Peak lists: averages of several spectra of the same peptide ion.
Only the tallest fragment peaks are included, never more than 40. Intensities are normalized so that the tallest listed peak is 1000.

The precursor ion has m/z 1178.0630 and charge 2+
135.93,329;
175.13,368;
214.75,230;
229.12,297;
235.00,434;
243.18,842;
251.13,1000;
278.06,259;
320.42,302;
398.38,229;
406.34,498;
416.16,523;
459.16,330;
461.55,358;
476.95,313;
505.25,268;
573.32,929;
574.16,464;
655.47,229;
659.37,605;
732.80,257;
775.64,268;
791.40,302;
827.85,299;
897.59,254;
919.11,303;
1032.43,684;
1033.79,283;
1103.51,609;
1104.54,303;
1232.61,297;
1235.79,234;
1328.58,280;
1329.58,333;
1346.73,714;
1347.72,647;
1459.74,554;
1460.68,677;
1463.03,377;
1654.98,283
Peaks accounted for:
175.13 → y1
416.16 → y3
659.37 → y5
1032.43 → y8
1103.51 → y9
1232.61 → y10
1346.73 → y11
1459.74 → y12
897.59 → y15++
243.18 → b2
406.34 → b3
505.25 → b4
398.38 → y3-H2O
1328.58 → y11-H2O
1329.58 → y11-NH3
135.93 → imm. Y
1104.54 → y9 isotope
1347.72 → y11 isotope
Likeliest peptide: IEYVGNGYINEAQNMGWLQR 99%
Modifications: none | Calculated mass: 2354.1114 Da | Share of listed intensity explained: 50% | Protein: Flagellar L-ring protein (flgH, P0A6S0) | Residues: 205-224 | Order not fixed by the main ion series: I1-E2, N6-Y8, Q13-M15, G16-W17, L18-Q19

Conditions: The sample analysed here came from Escherichia coli. Acquired with HCD fragmentation. The fragment scans are low resolution (about ±0.5 m/z).